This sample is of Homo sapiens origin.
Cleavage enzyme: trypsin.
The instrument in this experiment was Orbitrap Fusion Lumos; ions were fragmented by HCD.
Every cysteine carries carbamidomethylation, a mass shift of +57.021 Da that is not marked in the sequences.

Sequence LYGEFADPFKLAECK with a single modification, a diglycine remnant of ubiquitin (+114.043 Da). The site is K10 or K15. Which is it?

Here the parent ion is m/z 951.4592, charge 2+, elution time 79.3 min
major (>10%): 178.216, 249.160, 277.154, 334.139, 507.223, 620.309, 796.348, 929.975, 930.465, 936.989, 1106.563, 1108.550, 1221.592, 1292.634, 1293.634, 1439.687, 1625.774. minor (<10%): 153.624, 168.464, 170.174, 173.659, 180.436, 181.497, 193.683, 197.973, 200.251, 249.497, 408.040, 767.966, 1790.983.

LYGEFADPFK(+114.04)LAECK, with K10 as the site. Fits K10, not K15: y4 at 507.223 and y5 at 620.309.

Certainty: 99%
Peak annotations:
mz,ion
249.16,a2
277.15,b2
334.14,internal GEF
507.22,y4
620.31,y5
796.35,b7
1106.56,y8
1221.59,y9
1292.63,y10
1293.63,y10 13C
1439.69,y11
1625.77,y13